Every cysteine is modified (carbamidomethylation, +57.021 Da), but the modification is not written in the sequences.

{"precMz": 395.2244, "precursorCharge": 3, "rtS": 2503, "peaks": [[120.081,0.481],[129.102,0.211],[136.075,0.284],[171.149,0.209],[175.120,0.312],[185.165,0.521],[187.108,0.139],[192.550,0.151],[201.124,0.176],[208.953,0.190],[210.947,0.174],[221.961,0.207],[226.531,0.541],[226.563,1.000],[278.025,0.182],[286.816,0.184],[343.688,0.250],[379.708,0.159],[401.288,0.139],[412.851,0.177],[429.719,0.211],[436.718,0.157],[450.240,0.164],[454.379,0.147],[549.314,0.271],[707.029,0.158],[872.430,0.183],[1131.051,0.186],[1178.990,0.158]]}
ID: LVVDAHVQFR 0.99
Modified residues: none
Molecular formula: C54H86N16O14
Calculated mass: 1182.6509 Da
Error: +0.4 ppm
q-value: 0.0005
Neutral mass: 1182.651 Da
Order not shown by the fragments: L1-V3, D4-A5, Q8-F9
Assigned peaks: 120.081 [imm F] | 175.120 [y1] | 185.165 [a2] | 343.688 [y5^2+] | 436.718 [y7^2+] | 450.240 [y3] | 549.314 [y4] | 872.430 [y7]

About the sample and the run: In terms of species, the sample is from Fomitopsis pinicola. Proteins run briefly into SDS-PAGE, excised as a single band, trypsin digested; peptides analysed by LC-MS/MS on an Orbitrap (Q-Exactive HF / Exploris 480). Digestion was done with trypsin. Instrument: Orbitrap Exploris 480.